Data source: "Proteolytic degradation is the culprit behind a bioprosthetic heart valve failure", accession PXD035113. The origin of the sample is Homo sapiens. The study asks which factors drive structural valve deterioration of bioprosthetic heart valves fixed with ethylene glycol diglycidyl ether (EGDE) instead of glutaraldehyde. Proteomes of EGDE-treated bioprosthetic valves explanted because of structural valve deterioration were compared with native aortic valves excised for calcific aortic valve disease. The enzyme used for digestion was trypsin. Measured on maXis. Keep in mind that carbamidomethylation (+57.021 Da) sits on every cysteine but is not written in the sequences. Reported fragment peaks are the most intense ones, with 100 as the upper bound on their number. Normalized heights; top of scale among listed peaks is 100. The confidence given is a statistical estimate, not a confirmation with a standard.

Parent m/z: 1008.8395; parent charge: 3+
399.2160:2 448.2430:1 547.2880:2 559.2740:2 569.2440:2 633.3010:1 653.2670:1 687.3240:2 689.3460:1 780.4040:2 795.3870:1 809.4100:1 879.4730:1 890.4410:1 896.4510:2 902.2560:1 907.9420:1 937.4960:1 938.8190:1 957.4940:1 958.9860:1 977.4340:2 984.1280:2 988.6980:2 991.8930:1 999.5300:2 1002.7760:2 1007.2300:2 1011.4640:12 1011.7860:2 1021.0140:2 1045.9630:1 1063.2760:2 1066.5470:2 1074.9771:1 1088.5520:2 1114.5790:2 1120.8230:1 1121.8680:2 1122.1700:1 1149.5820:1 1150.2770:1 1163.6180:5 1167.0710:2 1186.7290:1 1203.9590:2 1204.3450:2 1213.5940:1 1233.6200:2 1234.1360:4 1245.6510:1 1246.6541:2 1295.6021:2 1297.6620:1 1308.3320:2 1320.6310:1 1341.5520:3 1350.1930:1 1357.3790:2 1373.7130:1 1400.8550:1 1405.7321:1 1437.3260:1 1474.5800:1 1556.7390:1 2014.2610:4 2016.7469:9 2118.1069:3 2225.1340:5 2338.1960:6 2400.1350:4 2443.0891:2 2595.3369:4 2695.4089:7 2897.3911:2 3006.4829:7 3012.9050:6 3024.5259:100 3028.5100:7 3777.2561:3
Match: no reliable match
Neutral mass: 3023.497 Da